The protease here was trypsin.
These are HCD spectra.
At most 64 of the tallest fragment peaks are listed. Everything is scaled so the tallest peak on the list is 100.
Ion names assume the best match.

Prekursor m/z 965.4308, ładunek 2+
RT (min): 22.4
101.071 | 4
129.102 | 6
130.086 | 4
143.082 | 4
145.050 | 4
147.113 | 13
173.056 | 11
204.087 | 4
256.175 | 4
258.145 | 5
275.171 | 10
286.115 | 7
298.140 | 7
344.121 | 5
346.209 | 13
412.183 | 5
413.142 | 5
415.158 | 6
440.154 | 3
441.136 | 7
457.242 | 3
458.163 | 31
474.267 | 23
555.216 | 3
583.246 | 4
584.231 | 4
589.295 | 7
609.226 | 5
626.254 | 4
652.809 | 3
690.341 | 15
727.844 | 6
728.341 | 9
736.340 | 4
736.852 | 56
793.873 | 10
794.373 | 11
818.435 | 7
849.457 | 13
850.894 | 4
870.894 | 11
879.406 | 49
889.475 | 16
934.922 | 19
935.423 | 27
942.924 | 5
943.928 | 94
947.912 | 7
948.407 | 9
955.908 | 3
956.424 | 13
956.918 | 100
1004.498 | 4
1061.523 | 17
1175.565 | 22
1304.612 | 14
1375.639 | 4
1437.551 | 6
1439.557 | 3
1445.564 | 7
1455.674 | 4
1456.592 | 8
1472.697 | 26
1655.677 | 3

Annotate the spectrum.
ion	m/z
y1 +K	147.113
y2 +Q	275.171
y3 +A	346.209
y4 +Q	474.267
y5 +D	589.295
y6 +T	690.341
y7 +K	818.435
y8 +A	889.475
y9 +D	1004.498
y10 +G	1061.523
y11 +N	1175.565
y12 +E	1304.612
y12(2+)	652.809
y13 +A	1375.639
y14 +P	1472.697
y14(2+)	736.852
y15(2+) +N	793.873
y16(2+) +N	850.894
y17(2+) +G	879.406
b1 +[+43.0058]-E	173.056
b3 +GN	344.121
b4 +N	458.163
b5 +P	555.216
b6 +A	626.254
b14	1456.592
b16 +QA	1655.677
y1-18	129.102
y1-17	130.086
y2-17	258.145
y4-17	457.242
y14-17	1455.674
y14-18(2+)	727.844
y14-17(2+)	728.341
y17-17(2+)	870.894
b4-18	440.154
b4-17	441.136
b6-17	609.226
b14-17	1439.557
p-18(2+)	956.424
p-17(2+)	956.918
internal-GNN	286.115
internal-PAE	298.140
internal-NPAE	412.183
internal-PAENGD	584.231
imm(Q)	101.071
y15(2+) 13C	794.373

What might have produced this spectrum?
[+43.0058]-EGNNPAENGDAKTDQAQK (confidence 0.99)

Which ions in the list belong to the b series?
b1, b3, b4, b5, b6, b14 and b16.

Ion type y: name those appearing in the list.
y1, y2, y3, y4, y5, y6, y7, y8, y9, y10, y11, y12, y13, y14, y15, y16 and y17.